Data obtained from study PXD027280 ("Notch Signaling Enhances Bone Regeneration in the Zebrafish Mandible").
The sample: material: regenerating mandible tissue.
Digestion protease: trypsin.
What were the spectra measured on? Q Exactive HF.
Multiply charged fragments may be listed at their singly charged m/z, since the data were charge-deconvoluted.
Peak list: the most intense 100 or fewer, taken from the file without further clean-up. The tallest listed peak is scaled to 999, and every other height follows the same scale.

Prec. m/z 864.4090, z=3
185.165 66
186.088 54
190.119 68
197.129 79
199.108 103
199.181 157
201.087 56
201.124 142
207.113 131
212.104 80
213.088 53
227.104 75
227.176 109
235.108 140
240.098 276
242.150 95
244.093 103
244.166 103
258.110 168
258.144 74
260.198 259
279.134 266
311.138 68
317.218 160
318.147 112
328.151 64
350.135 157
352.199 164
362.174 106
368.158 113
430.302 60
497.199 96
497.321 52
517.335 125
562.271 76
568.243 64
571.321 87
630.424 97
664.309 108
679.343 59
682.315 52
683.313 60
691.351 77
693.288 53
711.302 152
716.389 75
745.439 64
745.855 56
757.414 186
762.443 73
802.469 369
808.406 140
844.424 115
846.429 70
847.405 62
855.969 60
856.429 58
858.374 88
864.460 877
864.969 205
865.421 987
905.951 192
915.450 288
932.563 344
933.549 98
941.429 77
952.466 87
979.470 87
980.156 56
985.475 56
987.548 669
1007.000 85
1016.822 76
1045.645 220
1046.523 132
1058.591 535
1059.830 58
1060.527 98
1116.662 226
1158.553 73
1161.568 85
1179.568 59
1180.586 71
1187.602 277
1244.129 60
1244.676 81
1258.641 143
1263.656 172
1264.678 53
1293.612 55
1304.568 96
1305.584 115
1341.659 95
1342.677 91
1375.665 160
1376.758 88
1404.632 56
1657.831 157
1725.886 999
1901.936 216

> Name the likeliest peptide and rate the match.
AYDPTYFTVDC(cam)AEAGQGDISIGIK
Assignment confidence: 0.90
Also possible: none in contention

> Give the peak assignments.
207.11 a2+, 235.11 b2+, 240.10 int(EAG-H2O), 258.11 int(EAG), 258.14 int(SIG), 260.20 y2+, 317.22 y3+, 350.14 b3+, 362.17 int(PTY), 430.30 y4+, 517.34 y5+, 630.42 y6+, 693.29 b6-H2O+, 711.30 b6+, 745.44 y7+, 802.47 y8+, 858.37 b7+, 987.55 y10+, 1058.59 y11+